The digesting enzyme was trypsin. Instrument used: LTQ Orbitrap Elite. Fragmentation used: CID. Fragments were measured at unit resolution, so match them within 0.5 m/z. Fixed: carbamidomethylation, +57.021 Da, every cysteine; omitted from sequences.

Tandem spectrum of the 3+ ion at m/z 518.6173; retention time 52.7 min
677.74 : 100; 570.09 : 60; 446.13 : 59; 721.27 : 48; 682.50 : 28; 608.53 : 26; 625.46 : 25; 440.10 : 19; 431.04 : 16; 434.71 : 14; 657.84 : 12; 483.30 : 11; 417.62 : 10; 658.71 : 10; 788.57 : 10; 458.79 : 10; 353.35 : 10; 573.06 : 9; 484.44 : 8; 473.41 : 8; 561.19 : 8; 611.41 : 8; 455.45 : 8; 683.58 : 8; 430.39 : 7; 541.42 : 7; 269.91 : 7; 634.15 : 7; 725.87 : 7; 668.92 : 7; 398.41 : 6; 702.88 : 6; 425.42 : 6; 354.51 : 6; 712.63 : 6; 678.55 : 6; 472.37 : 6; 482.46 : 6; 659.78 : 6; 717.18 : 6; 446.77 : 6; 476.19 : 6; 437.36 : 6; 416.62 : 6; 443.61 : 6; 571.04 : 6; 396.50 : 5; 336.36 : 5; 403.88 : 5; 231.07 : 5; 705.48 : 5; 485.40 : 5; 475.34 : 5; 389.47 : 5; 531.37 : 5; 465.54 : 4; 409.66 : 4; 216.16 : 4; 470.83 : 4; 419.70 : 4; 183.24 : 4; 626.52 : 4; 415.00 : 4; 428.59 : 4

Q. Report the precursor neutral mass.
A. The calculation (m/z − 1.00728) × 3 returns 1552.830 Da.

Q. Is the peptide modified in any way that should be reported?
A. No modifications to list.

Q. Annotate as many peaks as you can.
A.
425.42: y3 +LHR
625.46: y5 +SL
682.50: y6 +G
541.42: y10++
570.09: y11++ +G
677.74: y13++ +SQ
721.27: y14++ +S
473.41: b5
608.53: y5-NH3
626.52: y5 isotope
683.58: y6 isotope

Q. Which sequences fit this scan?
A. LSSQGATNIGSLLHR
Confidence in the match: near certain